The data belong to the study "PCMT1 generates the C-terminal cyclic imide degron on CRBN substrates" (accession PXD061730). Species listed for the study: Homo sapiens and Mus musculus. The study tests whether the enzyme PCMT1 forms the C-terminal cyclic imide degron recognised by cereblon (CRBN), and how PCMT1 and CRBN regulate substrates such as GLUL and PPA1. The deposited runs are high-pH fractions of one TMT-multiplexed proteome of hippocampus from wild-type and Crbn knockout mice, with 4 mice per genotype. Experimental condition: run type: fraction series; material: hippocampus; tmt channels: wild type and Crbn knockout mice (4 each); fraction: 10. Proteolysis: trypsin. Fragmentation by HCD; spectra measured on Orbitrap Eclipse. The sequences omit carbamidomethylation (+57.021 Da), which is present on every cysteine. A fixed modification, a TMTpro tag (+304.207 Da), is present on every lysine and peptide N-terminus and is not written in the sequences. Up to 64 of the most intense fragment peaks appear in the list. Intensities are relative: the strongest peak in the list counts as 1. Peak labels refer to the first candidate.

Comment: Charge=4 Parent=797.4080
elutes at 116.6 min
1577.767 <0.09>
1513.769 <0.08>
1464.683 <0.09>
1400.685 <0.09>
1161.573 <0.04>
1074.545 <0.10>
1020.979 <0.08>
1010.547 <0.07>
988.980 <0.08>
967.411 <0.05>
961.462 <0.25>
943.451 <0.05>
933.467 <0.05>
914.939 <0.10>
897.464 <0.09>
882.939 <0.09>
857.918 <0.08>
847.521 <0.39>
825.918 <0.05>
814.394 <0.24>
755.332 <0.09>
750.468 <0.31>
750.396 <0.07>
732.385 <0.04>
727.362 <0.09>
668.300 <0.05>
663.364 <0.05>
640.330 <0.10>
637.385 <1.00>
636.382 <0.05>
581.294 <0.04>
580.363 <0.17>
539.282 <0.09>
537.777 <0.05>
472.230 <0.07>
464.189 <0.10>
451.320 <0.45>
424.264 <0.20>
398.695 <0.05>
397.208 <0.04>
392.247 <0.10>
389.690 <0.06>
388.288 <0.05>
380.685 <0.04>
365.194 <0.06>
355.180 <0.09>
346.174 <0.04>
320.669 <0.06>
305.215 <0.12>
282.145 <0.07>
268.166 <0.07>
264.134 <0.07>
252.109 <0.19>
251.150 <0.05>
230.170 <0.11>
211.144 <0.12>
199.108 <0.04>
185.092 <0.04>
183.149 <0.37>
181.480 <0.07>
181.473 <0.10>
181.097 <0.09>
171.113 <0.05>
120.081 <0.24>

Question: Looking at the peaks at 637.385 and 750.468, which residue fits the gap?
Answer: Taking the difference yields 113.083, in agreement with leucine or isoleucine (L/I), residue mass 113.084.

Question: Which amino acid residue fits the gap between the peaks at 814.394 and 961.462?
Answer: The interval measures 147.068 and matches phenylalanine (F), residue mass 147.068.

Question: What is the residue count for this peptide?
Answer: Residues: 24.

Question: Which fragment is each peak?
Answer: {"637.385": "y_3", "451.320": "y_1", "847.521": "y_5", "183.149": "int. PL-CO", "750.468": "y_4", "961.462": "b_6", "814.394": "b_5", "120.081": "immonium F", "424.264": "y_5^2+", "252.109": "int. HN", "580.363": "y_2", "305.215": "cleaved tag", "211.144": "int. PL", "914.939": "b_14^2+", "392.247": "b_1", "464.189": "int. HNPD", "1074.545": "b_7", "640.330": "b_3", "1464.683": "b_11", "539.282": "b_2", "727.362": "b_4", "181.097": "int. PT-H2O", "897.464": "b_6-CH4SO", "1400.685": "b_11-CH4SO", "1577.767": "b_12", "1020.979": "b_16^2+", "857.918": "b_13^2+", "1513.769": "b_12-CH4SO", "1010.547": "b_7-CH4SO", "750.396": "b_5-CH4SO", "268.166": "int. PLG", "365.194": "int. IHN", "943.451": "b_6-H2O", "171.113": "int. LG", "933.467": "a_6", "663.364": "b_4-CH4SO", "251.150": "int. IH", "397.208": "int. PTTP", "199.108": "int. PT", "1161.573": "b_8"}

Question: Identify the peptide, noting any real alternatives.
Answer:
* SM(ox)TSSFLSSSEIHNPDPTTPLGEK, probability 0.99